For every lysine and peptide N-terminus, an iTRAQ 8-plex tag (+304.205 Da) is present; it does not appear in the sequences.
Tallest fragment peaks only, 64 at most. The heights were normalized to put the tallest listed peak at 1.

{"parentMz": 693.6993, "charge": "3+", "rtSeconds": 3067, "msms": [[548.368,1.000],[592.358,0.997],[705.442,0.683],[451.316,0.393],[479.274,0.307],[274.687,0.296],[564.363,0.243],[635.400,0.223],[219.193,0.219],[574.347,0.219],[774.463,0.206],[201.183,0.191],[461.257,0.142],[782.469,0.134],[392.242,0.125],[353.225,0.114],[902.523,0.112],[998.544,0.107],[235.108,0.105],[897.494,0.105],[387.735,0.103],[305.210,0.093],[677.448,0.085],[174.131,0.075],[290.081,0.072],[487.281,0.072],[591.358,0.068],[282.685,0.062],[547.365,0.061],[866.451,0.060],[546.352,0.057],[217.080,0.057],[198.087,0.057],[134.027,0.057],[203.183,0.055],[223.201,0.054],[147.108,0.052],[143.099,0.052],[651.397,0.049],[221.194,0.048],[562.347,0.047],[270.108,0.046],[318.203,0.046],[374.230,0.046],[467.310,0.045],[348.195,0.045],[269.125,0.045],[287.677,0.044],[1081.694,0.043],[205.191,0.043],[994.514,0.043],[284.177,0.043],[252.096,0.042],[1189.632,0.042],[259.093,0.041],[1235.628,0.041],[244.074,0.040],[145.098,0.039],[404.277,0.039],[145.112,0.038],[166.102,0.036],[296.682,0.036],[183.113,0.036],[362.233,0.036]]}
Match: unassigned
Observed mass: 2078.076 Da

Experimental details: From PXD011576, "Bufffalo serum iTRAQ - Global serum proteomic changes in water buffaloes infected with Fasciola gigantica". Material from Bos taurus was analysed. Recorded for this sample: material: serum; extract: abundant protein depletion (ProteoMiner), tryptic peptides. Proteolysis: trypsin. Tandem mass spectra were obtained on LTQ Orbitrap by means of HCD fragmentation.